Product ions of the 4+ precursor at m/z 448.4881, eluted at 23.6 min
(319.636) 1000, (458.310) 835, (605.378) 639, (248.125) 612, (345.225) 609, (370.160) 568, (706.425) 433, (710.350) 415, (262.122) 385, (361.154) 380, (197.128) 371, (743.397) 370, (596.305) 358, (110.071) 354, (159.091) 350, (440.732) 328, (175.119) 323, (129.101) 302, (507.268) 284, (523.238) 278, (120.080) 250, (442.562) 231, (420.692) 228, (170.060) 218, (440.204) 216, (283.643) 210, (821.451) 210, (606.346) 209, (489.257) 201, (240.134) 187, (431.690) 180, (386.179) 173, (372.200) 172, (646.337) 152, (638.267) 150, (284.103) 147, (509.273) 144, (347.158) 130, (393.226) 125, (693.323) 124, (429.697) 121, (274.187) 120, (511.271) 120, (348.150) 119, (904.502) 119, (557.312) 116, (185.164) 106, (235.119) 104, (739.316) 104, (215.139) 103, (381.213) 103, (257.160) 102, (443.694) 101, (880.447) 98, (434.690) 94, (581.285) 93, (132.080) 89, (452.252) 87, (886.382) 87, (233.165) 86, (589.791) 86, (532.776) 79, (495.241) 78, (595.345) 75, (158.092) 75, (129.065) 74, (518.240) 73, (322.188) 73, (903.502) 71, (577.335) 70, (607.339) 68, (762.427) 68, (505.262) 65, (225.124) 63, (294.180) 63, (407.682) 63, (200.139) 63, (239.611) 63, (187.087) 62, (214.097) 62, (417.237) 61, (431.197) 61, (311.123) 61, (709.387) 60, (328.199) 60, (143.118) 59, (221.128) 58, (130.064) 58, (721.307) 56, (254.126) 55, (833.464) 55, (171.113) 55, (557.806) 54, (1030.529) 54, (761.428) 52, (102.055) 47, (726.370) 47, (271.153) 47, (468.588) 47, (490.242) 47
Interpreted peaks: a1 at 102.055 | H immonium at 110.071 | F immonium at 120.080 | y1-NH3 at 158.092 | y1 at 175.119 | a2 at 215.139 | b2-H2O at 225.124 | y2 at 322.188 | y6++ at 372.200 | y3 at 393.226 | y7++ at 440.732 | y8++ at 489.257 | y4-NH3 at 490.242 | y4 at 507.268 | y9++ at 532.776 | y10-NH3++ at 581.285 | y10++ at 589.791 | b5-H2O at 595.345 | y11++ at 646.337 | b6-H2O at 709.387 | y6-NH3 at 726.370 | y6 at 743.397 | y7 at 880.447 | b9-H2O at 1030.529
Proposed peptide: EIEKLNSPHHVNAFR (almost certain, 99%)
Cleavages seen: 10 of 14 | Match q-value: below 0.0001 | Taxon: Toxoplasma gondii

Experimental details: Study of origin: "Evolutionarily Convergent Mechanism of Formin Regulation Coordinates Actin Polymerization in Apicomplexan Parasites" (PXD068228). Taxon: Toxoplasma gondii ME49. Experimental condition: strain: ME49; extract: in-gel tryptic digest. Enzyme used for proteolysis: trypsin. Instrument: Orbitrap Eclipse.